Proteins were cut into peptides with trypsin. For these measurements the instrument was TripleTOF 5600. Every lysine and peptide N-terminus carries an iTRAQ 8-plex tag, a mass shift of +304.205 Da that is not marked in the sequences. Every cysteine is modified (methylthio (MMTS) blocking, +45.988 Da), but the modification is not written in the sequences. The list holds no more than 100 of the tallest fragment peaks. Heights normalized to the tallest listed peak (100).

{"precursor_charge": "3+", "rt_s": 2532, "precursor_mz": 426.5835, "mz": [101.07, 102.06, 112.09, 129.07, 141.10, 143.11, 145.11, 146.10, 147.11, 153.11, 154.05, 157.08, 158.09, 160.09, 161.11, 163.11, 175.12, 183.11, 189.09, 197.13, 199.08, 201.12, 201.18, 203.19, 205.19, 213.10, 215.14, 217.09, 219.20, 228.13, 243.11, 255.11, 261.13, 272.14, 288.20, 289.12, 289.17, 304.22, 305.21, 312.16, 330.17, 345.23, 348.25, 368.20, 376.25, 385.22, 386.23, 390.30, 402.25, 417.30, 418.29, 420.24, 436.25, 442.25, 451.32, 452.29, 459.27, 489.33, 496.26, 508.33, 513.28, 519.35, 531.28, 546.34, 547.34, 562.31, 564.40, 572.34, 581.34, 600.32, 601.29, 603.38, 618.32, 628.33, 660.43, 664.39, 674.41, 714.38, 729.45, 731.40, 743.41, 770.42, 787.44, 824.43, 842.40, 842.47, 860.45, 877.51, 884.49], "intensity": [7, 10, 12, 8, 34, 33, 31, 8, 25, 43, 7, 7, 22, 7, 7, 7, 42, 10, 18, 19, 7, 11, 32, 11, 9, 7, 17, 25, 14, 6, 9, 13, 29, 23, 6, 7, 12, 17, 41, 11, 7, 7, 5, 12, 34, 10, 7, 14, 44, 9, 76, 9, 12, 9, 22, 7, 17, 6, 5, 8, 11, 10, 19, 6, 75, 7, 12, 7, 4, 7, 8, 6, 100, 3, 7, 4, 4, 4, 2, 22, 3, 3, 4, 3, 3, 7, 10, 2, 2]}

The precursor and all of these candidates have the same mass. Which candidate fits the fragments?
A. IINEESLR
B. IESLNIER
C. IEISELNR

The answer is C. Match counts for b and y ions: 4 for A, 6 for B and 10 for C.

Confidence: very high
Ions assigned: 158.09 (y1-NH3) | 175.12 (y1) | 272.14 (y2-NH3) | 289.17 (y2) | 305.21 (tag ion) | 385.22 (y3-NH3) | 390.30 (a1) | 402.25 (y3) | 418.29 (b1) | 513.28 (y4-H2O) | 519.35 (a2) | 531.28 (y4) | 547.34 (b2) | 600.32 (y5-H2O) | 601.29 (y5-NH3) | 618.32 (y5) | 660.43 (b3) | 714.38 (y6-NH3) | 729.45 (b4-H2O) | 731.40 (y6) | 860.45 (y7)